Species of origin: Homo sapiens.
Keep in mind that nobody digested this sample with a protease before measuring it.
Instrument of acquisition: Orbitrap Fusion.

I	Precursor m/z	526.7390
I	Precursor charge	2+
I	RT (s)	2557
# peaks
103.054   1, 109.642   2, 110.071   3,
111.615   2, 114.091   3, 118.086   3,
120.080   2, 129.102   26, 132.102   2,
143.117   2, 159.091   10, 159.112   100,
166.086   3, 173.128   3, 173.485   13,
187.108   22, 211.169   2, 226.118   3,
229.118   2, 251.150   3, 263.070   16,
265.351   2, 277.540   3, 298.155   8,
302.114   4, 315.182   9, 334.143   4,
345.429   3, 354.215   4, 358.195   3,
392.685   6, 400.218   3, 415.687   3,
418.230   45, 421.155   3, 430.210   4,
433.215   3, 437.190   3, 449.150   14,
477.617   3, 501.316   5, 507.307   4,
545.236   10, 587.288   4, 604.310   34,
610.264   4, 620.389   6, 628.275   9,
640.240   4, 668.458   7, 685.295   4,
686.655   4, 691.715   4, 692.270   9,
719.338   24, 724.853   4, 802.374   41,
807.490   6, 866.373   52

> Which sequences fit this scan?
SVM[Oxidation]DWKDGV
How sure: almost certain, 99%
Other contenders: n/a

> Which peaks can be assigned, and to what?
m/z 118.086: y1
m/z 418.230: y4
m/z 604.310: y5
m/z 719.338: y6
m/z 866.373: y7
m/z 187.108: b2
m/z 334.143: b3
m/z 400.218: y4-H2O
m/z 587.288: y5-NH3
m/z 802.374: y7-CH4SO
m/z 159.112: a2
m/z 263.070: int(M[Oxidation]D)
m/z 302.114: int(DW)
m/z 315.182: int(WK)
m/z 430.210: int(DWK)
m/z 449.150: int(M[Oxidation]DW)
m/z 545.236: int(DWKD)
m/z 159.091: imm(W)

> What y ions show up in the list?
y1, y4, y5, y6 and y7.

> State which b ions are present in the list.
b2 and b3.

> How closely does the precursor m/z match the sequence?
By calculation the m/z is 526.7395, which means an error of -0.9 ppm.

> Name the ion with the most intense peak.
The peak at m/z 159.112 comes from a2, that is, the first 2 residues (SV), charge 1+, minus CO.